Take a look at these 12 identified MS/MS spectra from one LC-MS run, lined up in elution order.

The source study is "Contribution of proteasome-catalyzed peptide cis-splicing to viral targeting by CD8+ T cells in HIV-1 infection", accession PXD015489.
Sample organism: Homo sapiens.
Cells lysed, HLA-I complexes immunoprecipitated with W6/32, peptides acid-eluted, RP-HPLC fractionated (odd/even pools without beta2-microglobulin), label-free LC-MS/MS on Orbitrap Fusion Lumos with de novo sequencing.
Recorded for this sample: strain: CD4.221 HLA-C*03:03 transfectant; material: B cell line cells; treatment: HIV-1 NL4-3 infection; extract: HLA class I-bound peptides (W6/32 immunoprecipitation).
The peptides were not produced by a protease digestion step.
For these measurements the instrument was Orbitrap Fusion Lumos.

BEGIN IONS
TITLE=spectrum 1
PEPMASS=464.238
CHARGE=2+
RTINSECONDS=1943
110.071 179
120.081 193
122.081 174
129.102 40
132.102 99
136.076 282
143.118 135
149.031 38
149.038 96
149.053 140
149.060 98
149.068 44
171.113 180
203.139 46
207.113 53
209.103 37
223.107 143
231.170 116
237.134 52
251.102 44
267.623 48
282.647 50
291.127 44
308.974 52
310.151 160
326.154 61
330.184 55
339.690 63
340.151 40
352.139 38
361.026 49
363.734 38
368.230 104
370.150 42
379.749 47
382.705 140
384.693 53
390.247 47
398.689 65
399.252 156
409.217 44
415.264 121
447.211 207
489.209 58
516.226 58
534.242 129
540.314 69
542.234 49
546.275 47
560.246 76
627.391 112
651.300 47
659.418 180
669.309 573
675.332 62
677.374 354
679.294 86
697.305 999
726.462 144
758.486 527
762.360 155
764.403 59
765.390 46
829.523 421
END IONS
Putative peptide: YSHTAHVL
P(correct): 99%
Explained intensity: 50% | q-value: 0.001 | Measured neutral mass: 926.461 Da
Peak identities: 697.305 b(6), 669.309 a(6), 677.374 y(6), 136.076 Imm-Y, 447.211 internal HTAH, 110.071 Imm-H, 310.151 internal HTA, 223.107 a(2), 382.705 y(7)²⁺, 231.170 y(2), 368.230 y(3), 132.102 y(1), 679.294 b(6)-H2O, 560.246 b(5), 540.314 y(5), 398.689 b(7)²⁺, 764.403 y(7), 489.209 b(4), 330.184 y(6)-H2O²⁺, 542.234 b(5)-H2O, 251.102 b(2), 409.217 internal TAHV, 370.150 b(3)-H2O, 340.151 b(6)-H2O²⁺

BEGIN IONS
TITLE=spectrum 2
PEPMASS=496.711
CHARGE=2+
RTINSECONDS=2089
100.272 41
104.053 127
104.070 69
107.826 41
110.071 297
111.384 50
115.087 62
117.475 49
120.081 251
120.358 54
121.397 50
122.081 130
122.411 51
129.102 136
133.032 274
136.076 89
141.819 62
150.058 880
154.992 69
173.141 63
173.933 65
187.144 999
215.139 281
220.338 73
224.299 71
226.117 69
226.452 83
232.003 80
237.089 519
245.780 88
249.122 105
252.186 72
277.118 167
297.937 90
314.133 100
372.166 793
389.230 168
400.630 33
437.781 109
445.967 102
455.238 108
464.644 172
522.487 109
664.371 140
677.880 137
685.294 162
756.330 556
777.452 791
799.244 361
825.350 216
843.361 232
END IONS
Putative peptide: YAHPTDASM
P(correct): 95%
Explained intensity: 40% | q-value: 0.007 | Measured neutral mass: 991.407 Da
Peak identities: 150.058 y(1), 372.166 b(3), 756.330 b(7), 237.089 y(2), 110.071 Imm-H, 843.361 b(8), 825.350 b(8)-H2O, 685.294 b(6), 104.053 Imm-M, 314.133 internal PTD, 136.076 Imm-Y

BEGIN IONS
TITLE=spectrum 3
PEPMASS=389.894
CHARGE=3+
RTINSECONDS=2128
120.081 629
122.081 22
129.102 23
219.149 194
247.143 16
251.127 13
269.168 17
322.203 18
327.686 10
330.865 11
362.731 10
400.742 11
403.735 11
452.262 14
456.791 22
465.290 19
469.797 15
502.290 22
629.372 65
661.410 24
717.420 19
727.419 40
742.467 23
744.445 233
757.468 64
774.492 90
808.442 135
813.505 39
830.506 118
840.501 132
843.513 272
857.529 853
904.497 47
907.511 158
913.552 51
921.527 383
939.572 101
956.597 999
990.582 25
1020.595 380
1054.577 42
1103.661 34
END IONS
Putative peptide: FVM[Oxidation]KTRRTL
P(correct): 90%
Explained intensity: 70% | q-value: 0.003 | Measured neutral mass: 1166.660 Da
Peak identities: 956.597 y(8)-CH4SO, 857.529 y(7)-CH4SO, 120.081 Imm-F, 921.527 y(7), 1020.595 y(8), 219.149 a(2), 774.492 y(6), 629.372 y(5)-NH3, 757.468 y(6)-NH3, 904.497 y(7)-NH3, 502.290 y(8)-NH3²⁺, 247.143 b(2), 452.262 y(7)-H2O²⁺

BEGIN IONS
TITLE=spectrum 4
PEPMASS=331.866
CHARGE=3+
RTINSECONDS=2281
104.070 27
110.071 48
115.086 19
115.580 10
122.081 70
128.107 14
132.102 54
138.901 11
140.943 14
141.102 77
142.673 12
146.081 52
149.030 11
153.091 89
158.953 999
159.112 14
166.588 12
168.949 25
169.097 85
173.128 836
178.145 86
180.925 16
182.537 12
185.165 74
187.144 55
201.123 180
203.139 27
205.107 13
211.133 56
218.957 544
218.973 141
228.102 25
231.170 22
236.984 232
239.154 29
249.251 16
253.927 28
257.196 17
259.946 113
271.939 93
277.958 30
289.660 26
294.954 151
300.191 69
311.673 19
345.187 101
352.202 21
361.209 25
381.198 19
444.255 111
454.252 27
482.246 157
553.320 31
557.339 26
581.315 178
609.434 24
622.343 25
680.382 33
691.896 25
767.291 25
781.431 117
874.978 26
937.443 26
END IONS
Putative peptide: LVTSRHPAL
P(correct): 90%
Explained intensity: 8% | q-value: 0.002 | Measured neutral mass: 992.576 Da
Peak identities: 781.431 y(7), 185.165 a(2), 300.191 y(3), 132.102 y(1), 110.071 Imm-H, 680.382 y(6), 203.139 y(2), 557.339 b(5)

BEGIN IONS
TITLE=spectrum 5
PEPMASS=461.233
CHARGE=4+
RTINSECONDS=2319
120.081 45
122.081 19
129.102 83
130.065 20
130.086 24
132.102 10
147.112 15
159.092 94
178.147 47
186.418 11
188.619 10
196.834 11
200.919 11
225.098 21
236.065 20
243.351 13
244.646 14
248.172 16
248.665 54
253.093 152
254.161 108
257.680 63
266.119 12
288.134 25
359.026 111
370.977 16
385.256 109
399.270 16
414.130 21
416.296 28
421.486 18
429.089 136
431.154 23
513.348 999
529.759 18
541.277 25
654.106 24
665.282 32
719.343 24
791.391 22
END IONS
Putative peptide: DHNTKTTTWEDPRLK
P(correct): 90%
Explained intensity: 66% | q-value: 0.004 | Measured neutral mass: 1840.903 Da
Peak identities: 513.348 y(4), 253.093 b(2), 254.161 internal PR, 159.092 Imm-W, 129.102 y(1)-H2O, 248.665 y(4)-NH3²⁺, 665.282 b(11)²⁺, 416.296 y(3), 288.134 internal TW, 130.086 y(1)-NH3, 431.154 internal WED, 225.098 a(2), 399.270 y(3)-NH3, 147.112 y(1)

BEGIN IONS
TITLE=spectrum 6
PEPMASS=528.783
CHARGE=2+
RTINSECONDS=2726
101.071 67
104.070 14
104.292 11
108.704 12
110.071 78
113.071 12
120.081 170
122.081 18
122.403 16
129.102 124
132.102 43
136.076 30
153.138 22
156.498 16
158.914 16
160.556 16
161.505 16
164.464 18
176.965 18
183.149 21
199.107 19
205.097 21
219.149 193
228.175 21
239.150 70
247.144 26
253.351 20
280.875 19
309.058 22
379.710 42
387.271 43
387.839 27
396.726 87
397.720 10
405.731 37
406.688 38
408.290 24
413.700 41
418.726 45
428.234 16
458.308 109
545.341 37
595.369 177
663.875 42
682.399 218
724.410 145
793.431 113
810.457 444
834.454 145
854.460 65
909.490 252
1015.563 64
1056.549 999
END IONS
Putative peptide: FGQEHARVL
P(correct): 99%
Explained intensity: 30% | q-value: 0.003 | Measured neutral mass: 1055.551 Da
Peak identities: 909.490 y(8), 595.369 y(5), 120.081 Imm-F, 834.454 y(7)-H2O, 724.410 y(6), 458.308 y(4), 110.071 Imm-H, 101.071 Imm-Q, 132.102 y(1), 387.271 y(3), 413.700 b(7)²⁺, 205.097 b(2)

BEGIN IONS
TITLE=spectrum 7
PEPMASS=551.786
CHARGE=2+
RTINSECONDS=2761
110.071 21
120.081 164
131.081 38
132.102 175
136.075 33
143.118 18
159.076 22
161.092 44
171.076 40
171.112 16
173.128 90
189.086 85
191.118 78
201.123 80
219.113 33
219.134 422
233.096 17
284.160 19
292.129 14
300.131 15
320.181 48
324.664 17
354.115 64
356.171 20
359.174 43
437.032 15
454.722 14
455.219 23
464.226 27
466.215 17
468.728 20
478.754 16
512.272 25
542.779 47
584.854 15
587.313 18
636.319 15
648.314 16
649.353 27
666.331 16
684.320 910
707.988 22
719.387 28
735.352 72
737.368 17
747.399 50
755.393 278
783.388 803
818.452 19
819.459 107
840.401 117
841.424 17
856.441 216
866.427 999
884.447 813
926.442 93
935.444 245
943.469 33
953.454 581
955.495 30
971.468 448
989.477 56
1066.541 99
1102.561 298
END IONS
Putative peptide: FAHRGDVTSL
P(correct): 99%
Explained intensity: 69% | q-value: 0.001 | Measured neutral mass: 1101.557 Da
Peak identities: 866.427 b(8)-H2O, 684.320 b(6), 783.388 b(7), 953.454 b(9)-H2O, 971.468 b(9), 219.134 y(2), 1102.561 precursor, 755.393 a(7), 132.102 y(1), 120.081 Imm-F, 189.086 internal TS, 201.123 y(2)-H2O, 191.118 a(2), 747.399 y(7), 320.181 y(3), 542.779 precursor-H2O²⁺, 161.092 internal TS-CO, 171.076 internal TS-H2O, 219.113 b(2), 943.469 a(9), 955.495 y(9), 512.272 b(4), 110.071 Imm-H, 356.171 b(3), 466.215 internal HRGD

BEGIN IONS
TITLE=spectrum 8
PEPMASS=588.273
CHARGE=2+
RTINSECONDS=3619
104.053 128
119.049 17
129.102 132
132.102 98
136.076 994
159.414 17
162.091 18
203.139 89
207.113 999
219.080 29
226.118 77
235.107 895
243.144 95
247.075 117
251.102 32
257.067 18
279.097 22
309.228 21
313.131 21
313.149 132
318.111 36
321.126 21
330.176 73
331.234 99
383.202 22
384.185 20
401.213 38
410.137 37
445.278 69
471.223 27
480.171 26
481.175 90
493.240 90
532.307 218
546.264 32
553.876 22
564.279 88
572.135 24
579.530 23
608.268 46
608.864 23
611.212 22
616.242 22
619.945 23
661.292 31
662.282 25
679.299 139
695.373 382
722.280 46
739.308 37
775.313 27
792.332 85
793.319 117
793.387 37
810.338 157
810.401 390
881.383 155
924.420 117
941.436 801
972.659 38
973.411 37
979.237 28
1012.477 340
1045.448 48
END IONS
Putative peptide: YAMDYSNKAL
P(correct): 99%
Explained intensity: 78% | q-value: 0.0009 | Measured neutral mass: 1174.531 Da
Peak identities: 207.113 a(2), 136.076 Imm-Y, 235.107 b(2), 941.436 y(8), 810.401 y(7), 695.373 y(6), 1012.477 y(9), 532.307 y(5), 104.053 Imm-M, 924.420 y(8)-NH3, 247.075 internal MD, 331.234 y(3), 132.102 y(1), 243.144 internal NK, 481.175 b(4), 493.240 internal YSNK, 203.139 y(2), 330.176 internal SNK, 445.278 y(4), 401.213 internal SNKA, 973.411 b(8), 410.137 internal MDY, 318.111 internal AMD, 251.102 internal YS, 219.080 internal MD-CO, 471.223 y(8)²⁺, 480.171 internal DYSN, 279.097 internal DY

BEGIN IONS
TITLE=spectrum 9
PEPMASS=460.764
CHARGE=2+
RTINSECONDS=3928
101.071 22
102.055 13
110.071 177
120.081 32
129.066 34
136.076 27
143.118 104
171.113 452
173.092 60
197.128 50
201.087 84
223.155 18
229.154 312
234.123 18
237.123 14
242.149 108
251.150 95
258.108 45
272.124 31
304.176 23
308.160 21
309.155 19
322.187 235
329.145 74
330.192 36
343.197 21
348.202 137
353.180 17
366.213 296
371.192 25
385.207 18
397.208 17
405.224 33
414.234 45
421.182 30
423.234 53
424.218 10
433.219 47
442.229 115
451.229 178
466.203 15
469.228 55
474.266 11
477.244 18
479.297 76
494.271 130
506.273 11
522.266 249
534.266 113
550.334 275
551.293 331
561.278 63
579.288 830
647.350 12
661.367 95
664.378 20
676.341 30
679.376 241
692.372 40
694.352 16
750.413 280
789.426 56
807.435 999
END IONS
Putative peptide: LGAEALHPL
P(correct): 99%
Explained intensity: 68% | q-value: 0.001 | Measured neutral mass: 919.513 Da
Peak identities: 807.435 y(8), 171.113 b(2), 229.154 y(2), 366.213 y(3), 750.413 y(7), 550.334 y(5), 679.376 y(6), 322.187 internal ALH, 451.229 internal EALH, 110.071 Imm-H, 348.202 y(3)-H2O, 442.229 b(5), 242.149 b(3), 143.118 a(2), 661.367 y(6)-H2O, 251.150 internal LH, 201.087 internal AE, 479.297 y(4), 329.145 internal GAEA, 173.092 internal AE-CO, 789.426 b(8), 414.234 a(5), 258.108 internal GAE, 692.372 b(7), 129.066 internal GA, 272.124 internal AEA, 371.192 b(4), 101.071 internal GA-CO, 343.197 a(4), 664.378 a(7), 385.207 internal AEAL, 223.155 internal LH-CO, 353.180 b(4)-H2O, 102.055 Imm-E, 424.218 b(5)-H2O

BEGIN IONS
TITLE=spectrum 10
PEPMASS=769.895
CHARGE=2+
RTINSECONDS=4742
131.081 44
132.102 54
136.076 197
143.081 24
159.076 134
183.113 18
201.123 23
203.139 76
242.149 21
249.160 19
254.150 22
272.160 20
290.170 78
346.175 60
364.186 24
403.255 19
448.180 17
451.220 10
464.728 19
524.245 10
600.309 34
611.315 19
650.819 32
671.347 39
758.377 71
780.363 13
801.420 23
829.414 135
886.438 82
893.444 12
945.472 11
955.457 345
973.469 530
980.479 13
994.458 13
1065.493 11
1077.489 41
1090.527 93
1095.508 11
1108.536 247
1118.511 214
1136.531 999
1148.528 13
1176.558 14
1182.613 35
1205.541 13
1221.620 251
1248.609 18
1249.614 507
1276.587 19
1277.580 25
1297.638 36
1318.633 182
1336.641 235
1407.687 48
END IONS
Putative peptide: AAVDSRASAGSYISAL
P(correct): 99%
Explained intensity: 92% | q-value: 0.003 | Measured neutral mass: 1537.775 Da
Peak identities: 1136.531 b(12), 973.469 b(11), 1249.614 b(13), 955.457 b(11)-H2O, 1221.620 a(13), 1108.536 a(12), 1336.641 b(14), 1118.511 b(12)-H2O, 136.076 Imm-Y, 1318.633 b(14)-H2O, 829.414 b(9), 159.076 internal AS, 886.438 b(10), 290.170 y(3), 203.139 y(2), 758.377 b(8), 346.175 internal SYI-H2O, 132.102 y(1), 1407.687 b(15), 131.081 internal AS-CO, 671.347 b(7), 1297.638 y(13), 1182.613 y(12), 600.309 b(6), 143.081 b(2), 364.186 internal SYI, 801.420 a(9), 201.123 internal IS, 242.149 b(3), 272.160 y(3)-H2O, 403.255 y(4), 183.113 internal IS-H2O, 945.472 a(11), 451.220 internal SYIS

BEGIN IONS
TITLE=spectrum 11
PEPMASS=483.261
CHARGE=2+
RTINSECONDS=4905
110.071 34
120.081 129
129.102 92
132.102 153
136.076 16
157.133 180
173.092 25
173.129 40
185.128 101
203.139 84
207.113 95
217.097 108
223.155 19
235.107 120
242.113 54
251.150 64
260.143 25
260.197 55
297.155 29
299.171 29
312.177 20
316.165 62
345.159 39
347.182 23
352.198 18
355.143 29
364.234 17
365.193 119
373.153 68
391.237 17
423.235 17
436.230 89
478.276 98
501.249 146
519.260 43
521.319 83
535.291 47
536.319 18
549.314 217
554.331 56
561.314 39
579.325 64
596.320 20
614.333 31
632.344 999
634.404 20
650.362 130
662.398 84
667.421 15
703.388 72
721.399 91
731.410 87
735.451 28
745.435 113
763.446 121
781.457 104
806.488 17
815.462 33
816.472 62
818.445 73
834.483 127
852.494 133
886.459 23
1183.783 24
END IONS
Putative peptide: FSVPGSMKL
P(correct): 99%
Explained intensity: 43% | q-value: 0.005 | Measured neutral mass: 964.507 Da
Peak identities: 632.344 y(6), 132.102 y(1), 501.249 internal PGSMK, 120.081 Imm-F, 235.107 b(2), 217.097 b(2)-H2O, 207.113 a(2), 731.410 y(7), 818.445 y(8), 373.153 internal PGSM, 316.165 b(3)-H2O, 260.197 y(2), 242.113 internal PGS, 535.291 y(5), 614.333 y(6)-H2O, 391.237 y(3)
Another precursor seems to contribute: LANLHITAL, 2+, precursor 483.29. Ions: 185.128 b(2), 203.139 y(2), 299.171 b(3), 549.314 b(5), 554.331 y(5), 662.398 b(6), 763.446 b(7), 781.457 y(7), 834.483 b(8), 852.494 y(8)

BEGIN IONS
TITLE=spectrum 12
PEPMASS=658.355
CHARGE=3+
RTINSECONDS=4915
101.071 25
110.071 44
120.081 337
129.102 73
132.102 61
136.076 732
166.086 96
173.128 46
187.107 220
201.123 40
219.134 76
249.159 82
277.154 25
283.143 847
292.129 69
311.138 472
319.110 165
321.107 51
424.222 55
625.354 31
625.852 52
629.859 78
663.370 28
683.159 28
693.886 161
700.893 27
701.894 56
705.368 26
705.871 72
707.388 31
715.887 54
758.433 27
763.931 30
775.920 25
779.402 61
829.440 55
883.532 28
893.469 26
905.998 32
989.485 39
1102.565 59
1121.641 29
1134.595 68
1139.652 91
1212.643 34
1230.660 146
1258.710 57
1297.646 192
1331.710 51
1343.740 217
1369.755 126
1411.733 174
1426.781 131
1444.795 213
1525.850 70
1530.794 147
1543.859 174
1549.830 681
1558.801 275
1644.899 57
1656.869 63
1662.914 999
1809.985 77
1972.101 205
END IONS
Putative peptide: YFLYQQQGRLDKLTVT
P(correct): 90%
Explained intensity: 55% | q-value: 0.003 | Measured neutral mass: 1972.043 Da
Peak identities: 1662.914 y(14), 283.143 a(2), 136.076 Imm-Y, 1549.830 y(13), 311.138 b(2), 120.081 Imm-F, 693.886 y(12)²⁺, 249.159 internal LY-CO, 629.859 y(11)²⁺, 1809.985 y(15), 219.134 y(2), 292.129 internal YQ, 1258.710 y(11), 1644.899 y(14)-H2O, 424.222 b(3), 201.123 y(2)-H2O, 101.071 Imm-Q, 277.154 internal LY